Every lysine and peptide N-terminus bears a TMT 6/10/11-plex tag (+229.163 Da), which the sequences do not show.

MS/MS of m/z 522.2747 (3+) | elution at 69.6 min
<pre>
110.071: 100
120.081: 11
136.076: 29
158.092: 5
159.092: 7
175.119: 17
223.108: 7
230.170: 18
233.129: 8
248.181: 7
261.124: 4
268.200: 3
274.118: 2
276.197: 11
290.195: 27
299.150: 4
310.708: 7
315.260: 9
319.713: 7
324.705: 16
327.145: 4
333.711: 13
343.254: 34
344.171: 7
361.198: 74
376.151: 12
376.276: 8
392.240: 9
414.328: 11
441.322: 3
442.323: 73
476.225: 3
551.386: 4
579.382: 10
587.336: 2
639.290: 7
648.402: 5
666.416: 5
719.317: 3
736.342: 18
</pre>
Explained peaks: 175.119: y1, 361.198: y2, 476.225: y3, 639.290: y4, 736.342: y5, 343.254: b1, 442.323: b2, 579.382: b3, 290.195: b3^2+, 666.416: b4, 333.711: b4^2+, 158.092: y1-NH3, 344.171: y2-NH3, 719.317: y5-NH3, 648.402: b4-H2O, 324.705: b4-H2O^2+, 315.260: a1, 414.328: a2, 551.386: a3, 233.129: internal YP-CO, 261.124: internal YP, 376.151: internal PYD, 110.071: imm H, 136.076: imm Y, 159.092: imm W, 230.170: intact tag
Peptide: LVHSYPYDWR (secure)
Mods: only the fixed ones
Calculated mass: 1563.8037 Da
Share of listed intensity explained: 86%
Cleavages seen: 9 of 9
Neutral mass: 1563.802 Da
Residues whose order the peaks leave open: none

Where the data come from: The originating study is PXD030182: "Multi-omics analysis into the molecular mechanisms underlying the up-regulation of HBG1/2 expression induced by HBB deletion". Species of origin: Homo sapiens. Sample details: strain: HUDEP2; material: cells; mixed conditions: wild type and HBB knockout. Cleavage enzyme: trypsin. Spectra were acquired by HCD fragmentation; the instrument was LTQ Orbitrap.